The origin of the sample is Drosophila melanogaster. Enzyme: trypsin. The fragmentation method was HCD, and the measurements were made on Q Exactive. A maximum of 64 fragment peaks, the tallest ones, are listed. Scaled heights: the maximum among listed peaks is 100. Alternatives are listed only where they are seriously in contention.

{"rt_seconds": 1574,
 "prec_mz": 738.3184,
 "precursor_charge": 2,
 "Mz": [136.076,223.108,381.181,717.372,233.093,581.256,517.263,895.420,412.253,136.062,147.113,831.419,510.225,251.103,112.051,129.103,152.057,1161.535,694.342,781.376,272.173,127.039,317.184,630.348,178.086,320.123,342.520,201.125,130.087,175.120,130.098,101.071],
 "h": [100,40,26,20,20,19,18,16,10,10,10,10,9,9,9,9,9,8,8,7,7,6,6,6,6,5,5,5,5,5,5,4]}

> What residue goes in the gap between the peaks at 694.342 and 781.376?
Subtraction gives 87.034, which matches the residue mass of serine (S) (87.032).

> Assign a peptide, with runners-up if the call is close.
YSSDQNSLAESM(ox)K
Match probability: 0.99
Could also be: none

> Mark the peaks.
101.071 -> Imm-Q; 129.103 -> y1-18; 130.087 -> y1-17; 136.076 -> Imm-Y; 147.113 -> y1; 201.125 -> internal SL; 223.108 -> a2; 233.093 -> b2-18; 251.103 -> b2; 317.184 -> y3-64; 320.123 -> b3-18; 381.181 -> y3; 510.225 -> y4; 517.263 -> y5-64; 581.256 -> y5; 630.348 -> y6-64; 694.342 -> y6; 781.376 -> y7; 831.419 -> y8-64; 895.420 -> y8; 1161.535 -> y11-64

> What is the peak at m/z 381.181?
That peak, m/z 381.181, is y3: the last 3 residues (SMK), charge 1+.

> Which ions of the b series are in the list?
b2.

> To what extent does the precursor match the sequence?
Theoretical m/z = 738.3196, thus error = -1.6 ppm.

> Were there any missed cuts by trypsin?
Zero.